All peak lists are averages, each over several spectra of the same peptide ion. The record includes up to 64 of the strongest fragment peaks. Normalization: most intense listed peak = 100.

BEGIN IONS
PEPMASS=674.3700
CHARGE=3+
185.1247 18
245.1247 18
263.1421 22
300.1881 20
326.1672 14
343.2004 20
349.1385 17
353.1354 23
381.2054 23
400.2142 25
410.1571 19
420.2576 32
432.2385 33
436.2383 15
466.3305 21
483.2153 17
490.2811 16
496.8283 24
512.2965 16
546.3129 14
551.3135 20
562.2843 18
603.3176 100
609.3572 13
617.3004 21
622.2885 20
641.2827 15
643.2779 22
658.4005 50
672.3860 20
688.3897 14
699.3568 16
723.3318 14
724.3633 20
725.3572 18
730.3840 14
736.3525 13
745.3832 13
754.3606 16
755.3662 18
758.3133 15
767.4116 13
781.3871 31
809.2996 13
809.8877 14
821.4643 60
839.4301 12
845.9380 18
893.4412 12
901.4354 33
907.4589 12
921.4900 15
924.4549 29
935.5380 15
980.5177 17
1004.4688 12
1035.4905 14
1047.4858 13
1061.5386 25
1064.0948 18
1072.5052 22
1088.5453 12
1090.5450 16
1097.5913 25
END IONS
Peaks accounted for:
  432.2385 y4+
  658.4005 y6+
  821.4643 y7+
  1097.5913 y9+
  185.1247 b2+
  400.2142 b5+
  754.3606 b9+
  924.4549 b11+
  300.1881 y3-NH3+
  845.9380 y16-H2O++
  736.3525 b9-H2O+
Putative peptide: ALAGSGPAEAVYIYLLDLGK (confidence 0.90)
PTMs: none
Theoretical neutral mass: 2020.0881 Da
Matched intensity: 23%
Bonds covered: 7 of 19
Residues whose order the peaks leave open: A1-L2, A3-S5, G6-E9, A10-V11, Y12-I13, D17-K20

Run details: Species: Zea mays. The peptide ions were fragmented by CID.